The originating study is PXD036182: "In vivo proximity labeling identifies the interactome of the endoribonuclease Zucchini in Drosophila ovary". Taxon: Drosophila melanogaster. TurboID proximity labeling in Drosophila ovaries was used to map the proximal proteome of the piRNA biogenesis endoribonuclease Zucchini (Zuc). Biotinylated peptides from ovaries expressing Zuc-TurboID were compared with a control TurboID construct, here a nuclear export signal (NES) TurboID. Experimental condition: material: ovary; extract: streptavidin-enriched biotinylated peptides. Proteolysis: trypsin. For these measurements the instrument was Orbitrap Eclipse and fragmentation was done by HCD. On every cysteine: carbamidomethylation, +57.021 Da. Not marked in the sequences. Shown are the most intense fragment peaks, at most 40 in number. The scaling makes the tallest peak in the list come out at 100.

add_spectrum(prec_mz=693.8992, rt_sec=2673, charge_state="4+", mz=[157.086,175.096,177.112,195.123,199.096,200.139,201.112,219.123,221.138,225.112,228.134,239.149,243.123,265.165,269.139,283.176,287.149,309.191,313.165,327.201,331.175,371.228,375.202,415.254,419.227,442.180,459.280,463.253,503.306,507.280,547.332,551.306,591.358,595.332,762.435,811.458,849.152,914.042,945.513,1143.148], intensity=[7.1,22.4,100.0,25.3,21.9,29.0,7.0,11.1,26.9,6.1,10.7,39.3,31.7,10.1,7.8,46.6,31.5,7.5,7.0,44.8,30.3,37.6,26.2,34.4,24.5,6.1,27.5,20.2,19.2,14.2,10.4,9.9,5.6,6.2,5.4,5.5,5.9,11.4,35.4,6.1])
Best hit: NILFSGTNVAAGKARGVVIGTGLSTAIGK
Reliability: 60%
What each peak is: 200.139: a2, 228.134: b2, 371.228: y4-NH3, 762.435: y25^3, 811.458: y26^3, 849.152: y27^3, 914.042: y20^2, 1143.148: y25^2